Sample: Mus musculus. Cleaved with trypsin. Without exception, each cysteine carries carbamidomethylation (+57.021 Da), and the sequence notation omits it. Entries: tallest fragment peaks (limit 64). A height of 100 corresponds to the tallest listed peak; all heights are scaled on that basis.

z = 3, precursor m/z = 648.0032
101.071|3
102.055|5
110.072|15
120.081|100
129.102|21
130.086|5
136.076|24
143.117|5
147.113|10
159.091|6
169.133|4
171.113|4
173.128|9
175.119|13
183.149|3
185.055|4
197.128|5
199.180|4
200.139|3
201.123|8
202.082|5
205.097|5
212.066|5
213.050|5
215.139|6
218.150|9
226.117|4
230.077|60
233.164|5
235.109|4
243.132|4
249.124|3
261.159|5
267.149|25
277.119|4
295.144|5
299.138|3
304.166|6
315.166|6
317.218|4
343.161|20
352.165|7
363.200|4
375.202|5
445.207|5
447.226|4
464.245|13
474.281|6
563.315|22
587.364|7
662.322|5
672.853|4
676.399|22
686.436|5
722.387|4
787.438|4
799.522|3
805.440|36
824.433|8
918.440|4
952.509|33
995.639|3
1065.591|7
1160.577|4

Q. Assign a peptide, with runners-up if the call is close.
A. FFGFVALNKDDEELVAK (0.99)

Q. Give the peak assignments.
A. 147.113 y1; 218.150 y2; 317.218 y3; 918.440 y8; 1160.577 y10; 672.853 y12 2+; 722.387 y13 2+; 824.433 y15 2+; 295.144 b2; 352.165 b3; 129.102 y1-H2O; 130.086 y1-NH3; 200.139 y2-H2O; 201.123 y2-NH3; 267.149 a2; 304.166 int(GFV); 375.202 int(GFVA); 102.055 E immonium; 120.081 F immonium